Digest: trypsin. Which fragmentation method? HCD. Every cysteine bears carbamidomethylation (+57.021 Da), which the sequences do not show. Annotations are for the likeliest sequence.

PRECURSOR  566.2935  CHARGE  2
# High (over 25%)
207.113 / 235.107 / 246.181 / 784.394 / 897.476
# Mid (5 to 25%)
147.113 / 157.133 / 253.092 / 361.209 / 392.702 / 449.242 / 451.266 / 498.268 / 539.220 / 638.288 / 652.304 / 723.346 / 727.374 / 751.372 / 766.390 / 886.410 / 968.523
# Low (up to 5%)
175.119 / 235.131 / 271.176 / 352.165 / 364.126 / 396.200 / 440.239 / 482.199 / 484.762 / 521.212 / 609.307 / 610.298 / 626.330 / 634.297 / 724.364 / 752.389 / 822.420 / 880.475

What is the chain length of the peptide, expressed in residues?
A total of 10 residues.

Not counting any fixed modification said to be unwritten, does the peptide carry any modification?
Negative.

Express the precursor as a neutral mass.
Using (m/z − 1.00728) × 2, the mass is 1130.572 Da.

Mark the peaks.
y7 at 784.394 | a2 at 207.113 | b2 at 235.107 | y8 at 897.476 | y2 at 246.181 | y4 at 498.268 | y9 at 968.523 | y8(2+) at 449.242 | y1 at 147.113 | y6 at 727.374 | internal HD at 253.092 | y7(2+) at 392.702 | y7-18 at 766.390 | b8 at 886.410 | y3 at 361.209 | y8-18(2+) at 440.239 | y5 at 626.330 | y9(2+) at 484.762 | y5-17 at 609.307 | internal TQHD at 482.199

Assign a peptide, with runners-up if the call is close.
1) YAIGTQHDVK - almost certain, 99%

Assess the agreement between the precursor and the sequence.
Compared with the calculated m/z (566.2933), the error amounts to +0.4 ppm.